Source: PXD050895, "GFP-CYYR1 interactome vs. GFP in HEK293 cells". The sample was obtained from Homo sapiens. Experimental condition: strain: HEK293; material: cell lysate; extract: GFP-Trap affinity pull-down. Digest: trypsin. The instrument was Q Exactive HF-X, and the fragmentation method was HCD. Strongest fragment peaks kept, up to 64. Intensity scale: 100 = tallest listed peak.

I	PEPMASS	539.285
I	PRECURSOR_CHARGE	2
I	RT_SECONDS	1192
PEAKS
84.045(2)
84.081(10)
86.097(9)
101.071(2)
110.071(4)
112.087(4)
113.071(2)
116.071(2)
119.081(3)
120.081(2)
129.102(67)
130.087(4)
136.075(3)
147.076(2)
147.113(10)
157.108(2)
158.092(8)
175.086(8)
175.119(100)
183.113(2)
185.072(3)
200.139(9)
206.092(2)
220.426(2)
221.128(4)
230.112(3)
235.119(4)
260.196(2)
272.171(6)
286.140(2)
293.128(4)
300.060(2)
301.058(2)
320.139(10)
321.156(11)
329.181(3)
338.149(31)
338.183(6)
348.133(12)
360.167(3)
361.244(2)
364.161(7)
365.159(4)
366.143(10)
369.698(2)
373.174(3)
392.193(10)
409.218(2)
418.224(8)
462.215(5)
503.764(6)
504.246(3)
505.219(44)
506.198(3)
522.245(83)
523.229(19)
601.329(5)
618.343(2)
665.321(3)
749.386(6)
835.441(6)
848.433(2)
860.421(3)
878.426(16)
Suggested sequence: AKEMQETLK
Posterior probability: 90%
Modifications: none
Elemental formula: C45H80N12O16S
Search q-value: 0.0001
Protein match: Golgin subfamily A member 4 (GOLGA4, Q13439)
Residues: 963-971
Species: Homo sapiens
Neutral mass: 1076.555 Da
Residues whose order the peaks leave open: Q5-E6
Fragment annotation:
ion	m/z
Imm-E-H2O	84.05
Imm-K-NH3	84.08
Imm-L/I	86.10
Imm-Q	101.07
y1-H2O	129.10
y1-NH3	130.09
y1	147.11
b2-NH3	183.11
b2	200.14
y2	260.20
b3	329.18
y3	361.24
y8²⁺	503.76
y5	618.34
y6	749.39
y7-H2O	860.42
y7	878.43